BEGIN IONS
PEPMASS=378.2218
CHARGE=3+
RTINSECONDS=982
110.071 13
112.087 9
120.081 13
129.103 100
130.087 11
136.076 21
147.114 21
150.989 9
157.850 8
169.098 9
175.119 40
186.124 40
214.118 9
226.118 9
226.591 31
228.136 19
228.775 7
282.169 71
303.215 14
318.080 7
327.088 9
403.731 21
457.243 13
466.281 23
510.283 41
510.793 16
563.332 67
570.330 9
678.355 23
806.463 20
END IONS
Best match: INVKDPYKR
ID confidence: confident, 99%
PTMs: none
Elemental formula: C51H85N15O14
Precursor mass error: +3.1 ppm
Bond coverage: 8 of 8
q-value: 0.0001
Neutral mass: 1131.644 Da
Ions assigned:
  112.09 immonium R-NH3
  136.08 immonium Y
  175.12 y1
  186.12 int. NV-CO
  214.12 int. NV
  228.14 b2
  282.17 y4++
  303.22 y2
  403.73 y6++
  457.24 int. NVKD
  466.28 y3
  510.28 y8++
  563.33 y4
  570.33 b5
  678.36 y5
  806.46 y6

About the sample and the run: The sample under study is from Arabidopsis thaliana. Sample details: strain: Col-0; genotype: wild type; treatment: 15N metabolic labelling. The protein sample was treated with trypsin for digestion. Instrument and fragmentation method: Orbitrap Exploris 240, HCD.